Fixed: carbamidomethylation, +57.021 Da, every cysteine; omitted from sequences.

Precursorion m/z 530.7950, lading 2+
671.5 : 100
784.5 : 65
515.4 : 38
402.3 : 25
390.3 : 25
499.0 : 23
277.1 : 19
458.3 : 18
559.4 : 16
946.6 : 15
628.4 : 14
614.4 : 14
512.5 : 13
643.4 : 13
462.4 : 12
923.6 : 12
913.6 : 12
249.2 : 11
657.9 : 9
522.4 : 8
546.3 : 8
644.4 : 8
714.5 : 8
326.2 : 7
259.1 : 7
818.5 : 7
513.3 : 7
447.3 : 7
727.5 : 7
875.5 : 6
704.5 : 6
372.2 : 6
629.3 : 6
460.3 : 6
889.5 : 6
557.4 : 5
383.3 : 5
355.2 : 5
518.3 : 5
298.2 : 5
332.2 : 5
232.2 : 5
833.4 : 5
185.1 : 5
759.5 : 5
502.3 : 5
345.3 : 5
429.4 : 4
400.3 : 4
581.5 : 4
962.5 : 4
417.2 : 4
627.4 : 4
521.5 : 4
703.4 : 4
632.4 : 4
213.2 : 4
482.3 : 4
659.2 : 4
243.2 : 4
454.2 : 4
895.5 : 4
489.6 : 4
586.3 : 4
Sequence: M(ox)ELGVIGLGR
Certainty: almost certain, 99%
Modifications: oxidation on M1
Calculated mass: 1059.5747 Da
Precursor error: +0.7 ppm
Backbone bonds with an ion: 8 of 9
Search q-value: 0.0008
Peak labels: y2 at 232.2; a2 at 249.2; b2-H2O at 259.1; b2 at 277.1; y3 at 345.3; b3-H2O at 372.2; b3 at 390.3; y4 at 402.3; b4 at 447.3; y5 at 515.4; a5 at 518.3; b5 at 546.3; y6 at 614.4; y7 at 671.5; y8 at 784.5; y9-H2O at 895.5; y9 at 913.6

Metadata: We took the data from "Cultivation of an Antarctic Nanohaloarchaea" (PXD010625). Sample conditions: run type: fraction series; organism: Candidatus Nanohaloarchaeum antarcticus with Halorubrum lacusprofundi (enrichment co-culture); material: cells (whole cell protein extract); extract: SDS-PAGE gel slice, in-gel trypsin digest; fraction: gel slice below 52 kDa. Peptides were produced with trypsin as the protease. Measurements were performed with Orbitrap Fusion Lumos as the instrument. Fragment tolerance: 0.5 m/z.